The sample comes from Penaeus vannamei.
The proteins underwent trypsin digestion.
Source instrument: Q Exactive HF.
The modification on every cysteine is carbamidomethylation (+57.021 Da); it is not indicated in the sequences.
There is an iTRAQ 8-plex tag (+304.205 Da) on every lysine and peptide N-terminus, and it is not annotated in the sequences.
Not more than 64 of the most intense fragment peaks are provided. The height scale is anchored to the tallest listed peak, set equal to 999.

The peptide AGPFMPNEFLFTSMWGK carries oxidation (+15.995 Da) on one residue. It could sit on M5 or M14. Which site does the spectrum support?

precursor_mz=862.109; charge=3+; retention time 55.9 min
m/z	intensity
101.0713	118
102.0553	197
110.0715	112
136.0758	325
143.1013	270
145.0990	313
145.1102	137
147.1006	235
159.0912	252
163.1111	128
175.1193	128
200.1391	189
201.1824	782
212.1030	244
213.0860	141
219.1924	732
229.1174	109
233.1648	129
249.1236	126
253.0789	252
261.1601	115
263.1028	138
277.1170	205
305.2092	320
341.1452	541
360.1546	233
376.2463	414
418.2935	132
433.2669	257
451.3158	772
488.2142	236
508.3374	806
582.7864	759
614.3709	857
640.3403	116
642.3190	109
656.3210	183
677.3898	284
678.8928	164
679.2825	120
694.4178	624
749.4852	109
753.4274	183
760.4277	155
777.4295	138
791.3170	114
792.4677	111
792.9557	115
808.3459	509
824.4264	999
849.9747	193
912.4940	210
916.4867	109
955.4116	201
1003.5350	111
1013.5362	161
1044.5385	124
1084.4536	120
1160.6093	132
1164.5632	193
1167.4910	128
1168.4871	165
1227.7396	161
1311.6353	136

The modification is on M5: AGPFM(ox)PNEFLFTSMWGK. Agreement with y5+ at 912.4940, y6+ at 1013.5362 and b8+ at 1164.5632 is found for M5 but not for M14.

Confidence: firm, 99%
Peak assignments:
* 824.4264 = b5+
* 508.3374 = y2+
* 451.3158 = y1+
* 694.4178 = y3+
* 341.1452 = int. PNE
* 376.2463 = b1+
* 305.2092 = cleaved tag
* 677.3898 = b4+
* 433.2669 = b2+
* 159.0912 = W immonium
* 488.2142 = int. PNEF
* 912.4940 = y5+
* 102.0553 = E immonium
* 1164.5632 = b8+
* 1013.5362 = y6+
* 760.4277 = b5-CH4SO+
* 1311.6353 = b9+
* 1160.6093 = y7+